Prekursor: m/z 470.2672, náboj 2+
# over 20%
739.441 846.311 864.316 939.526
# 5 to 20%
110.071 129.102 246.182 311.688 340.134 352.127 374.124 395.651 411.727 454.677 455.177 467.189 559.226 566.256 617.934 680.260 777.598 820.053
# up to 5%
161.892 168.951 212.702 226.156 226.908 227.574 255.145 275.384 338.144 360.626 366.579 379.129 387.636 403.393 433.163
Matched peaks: y2 +KV = 246.18; y6 = 739.44; b3 +AEH = 338.14; b4 +E = 467.19; b5 +V = 566.26; b7^2 +KK = 411.73; prec = 939.53; imm(H) = 110.07
Best hit: AEHEVKKV (confidence 0.99)
PTMs: none; Elemental formula: C41H70N12O13; Theoretical neutral mass: 938.5185 Da; Matched intensity: 49%; Bonds covered: 6 of 7; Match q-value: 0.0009; Protein match: Apoptotic chromatin condensation inducer in the nucleus (ACIN1, Q9UKV3); Residues: 964-971; Species: Homo sapiens; Observed mass: 938.520 Da; Order not fixed by the main ion series: A1-E2

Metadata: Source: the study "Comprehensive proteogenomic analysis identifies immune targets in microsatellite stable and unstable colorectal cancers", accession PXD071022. This sample is of Homo sapiens origin. Conditions of this sample: material: primary tumor tissue (large intestine); clinical group: mucinous adenocarcinoma; extract: HLA class I peptides (W6/32 immunoprecipitation). Data were acquired on peptides that had not been treated with a protease. The experiment used Orbitrap Ascend as its mass spectrometer.